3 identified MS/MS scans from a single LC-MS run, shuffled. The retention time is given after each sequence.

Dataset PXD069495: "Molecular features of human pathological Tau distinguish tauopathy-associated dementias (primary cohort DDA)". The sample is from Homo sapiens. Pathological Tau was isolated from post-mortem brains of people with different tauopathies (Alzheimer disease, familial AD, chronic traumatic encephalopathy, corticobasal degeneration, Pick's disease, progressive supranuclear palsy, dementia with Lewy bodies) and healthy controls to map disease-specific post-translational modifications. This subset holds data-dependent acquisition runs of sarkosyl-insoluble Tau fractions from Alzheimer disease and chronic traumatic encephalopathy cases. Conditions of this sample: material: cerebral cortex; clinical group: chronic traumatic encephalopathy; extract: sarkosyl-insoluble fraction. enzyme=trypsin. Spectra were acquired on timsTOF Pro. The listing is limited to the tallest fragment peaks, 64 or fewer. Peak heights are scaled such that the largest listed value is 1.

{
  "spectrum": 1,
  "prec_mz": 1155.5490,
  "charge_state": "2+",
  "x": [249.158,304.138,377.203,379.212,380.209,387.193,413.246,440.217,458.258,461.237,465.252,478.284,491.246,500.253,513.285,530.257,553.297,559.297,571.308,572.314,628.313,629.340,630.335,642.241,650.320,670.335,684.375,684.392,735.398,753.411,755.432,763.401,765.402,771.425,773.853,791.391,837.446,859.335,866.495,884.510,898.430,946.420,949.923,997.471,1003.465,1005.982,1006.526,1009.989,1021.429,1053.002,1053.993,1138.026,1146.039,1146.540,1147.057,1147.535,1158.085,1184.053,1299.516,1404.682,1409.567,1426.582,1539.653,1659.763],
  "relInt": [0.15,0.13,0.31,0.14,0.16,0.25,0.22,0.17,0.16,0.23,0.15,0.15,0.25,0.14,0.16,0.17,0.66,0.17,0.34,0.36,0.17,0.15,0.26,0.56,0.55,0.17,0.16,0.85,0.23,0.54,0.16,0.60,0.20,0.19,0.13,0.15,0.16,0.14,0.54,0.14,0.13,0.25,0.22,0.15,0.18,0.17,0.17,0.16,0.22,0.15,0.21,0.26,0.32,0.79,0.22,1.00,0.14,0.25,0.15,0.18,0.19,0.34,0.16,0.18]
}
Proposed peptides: {"DALLSALSIQNYHLEC[Trioxidation]NETK": "90%"}
Peak annotations:
y3: 377.203
y4: 491.246
y5: 642.241
y8: 1021.429
y11: 1426.582
y17^2: 1005.982
b6: 571.308
b7: 684.392
b8: 771.425
b9: 884.510
y11-NH3: 1409.567
y17-NH3^2: 997.471
y18-NH3^2: 1053.993
b6-H2O: 553.297
b8-H2O: 753.411
b9-H2O: 866.495
p-H2O^2: 1146.540
Recorded at 85.8 min

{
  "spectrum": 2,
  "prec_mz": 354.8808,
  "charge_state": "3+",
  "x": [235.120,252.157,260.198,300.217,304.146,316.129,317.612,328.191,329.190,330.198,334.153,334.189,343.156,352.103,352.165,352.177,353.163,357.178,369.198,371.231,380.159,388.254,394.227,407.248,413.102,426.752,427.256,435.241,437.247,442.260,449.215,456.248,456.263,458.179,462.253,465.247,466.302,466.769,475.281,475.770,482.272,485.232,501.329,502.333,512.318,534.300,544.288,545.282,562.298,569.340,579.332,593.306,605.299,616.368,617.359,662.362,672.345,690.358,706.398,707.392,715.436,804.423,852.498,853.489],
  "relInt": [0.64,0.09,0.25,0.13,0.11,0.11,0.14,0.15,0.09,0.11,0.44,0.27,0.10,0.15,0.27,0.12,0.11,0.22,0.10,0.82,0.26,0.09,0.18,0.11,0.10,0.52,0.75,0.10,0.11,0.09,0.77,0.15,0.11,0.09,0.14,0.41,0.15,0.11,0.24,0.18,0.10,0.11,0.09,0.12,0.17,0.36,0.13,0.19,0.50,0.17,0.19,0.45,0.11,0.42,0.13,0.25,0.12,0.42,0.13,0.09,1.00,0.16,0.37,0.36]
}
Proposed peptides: {"LPHVDIQLK": "99%"}
Peak annotations:
y2: 260.198
y3: 388.254
y5: 616.368
y6: 715.436
y7: 852.498
y7^2: 426.752
y8^2: 475.281
b5: 562.298
y3-NH3: 371.231
y8-NH3^2: 466.769
b3-H2O: 330.198
b5-H2O: 544.288
b6-H2O^2: 329.190
int PHV: 334.189
int HVD: 352.165
int DIQ: 357.178
int PHVD: 449.215
int VDIQ: 456.248
int HVDI: 465.247
int PHVDIQ: 690.358
Recorded at 47.9 min

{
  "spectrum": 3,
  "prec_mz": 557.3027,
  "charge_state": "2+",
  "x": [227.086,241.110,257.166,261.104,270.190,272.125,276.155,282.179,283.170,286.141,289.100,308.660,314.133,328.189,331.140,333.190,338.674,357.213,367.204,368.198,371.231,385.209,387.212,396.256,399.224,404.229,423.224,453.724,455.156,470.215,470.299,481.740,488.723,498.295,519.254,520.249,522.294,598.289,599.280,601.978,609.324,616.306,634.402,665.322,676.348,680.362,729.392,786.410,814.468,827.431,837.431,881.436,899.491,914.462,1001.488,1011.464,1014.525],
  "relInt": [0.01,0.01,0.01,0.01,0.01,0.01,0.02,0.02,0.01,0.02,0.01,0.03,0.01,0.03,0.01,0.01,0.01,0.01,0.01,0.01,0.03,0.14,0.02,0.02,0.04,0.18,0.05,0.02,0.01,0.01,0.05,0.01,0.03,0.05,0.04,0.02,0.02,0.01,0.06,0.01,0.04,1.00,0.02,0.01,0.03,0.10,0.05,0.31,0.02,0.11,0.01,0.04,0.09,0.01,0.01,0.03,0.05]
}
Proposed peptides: {"VDIGIPDATGR": "99%"}
Peak annotations:
y3: 333.190
y4: 404.229
y5: 519.254
y6: 616.306
y6^2: 308.660
y7: 729.392
y8: 786.410
y9: 899.491
y10: 1014.525
b3: 328.189
b4: 385.209
b5: 498.295
y6-H2O: 598.289
y6-NH3: 599.280
b4-H2O: 367.204
a4: 357.213
a5: 470.299
int DIG: 286.141
int DIGI: 399.224
Recorded at 49.4 min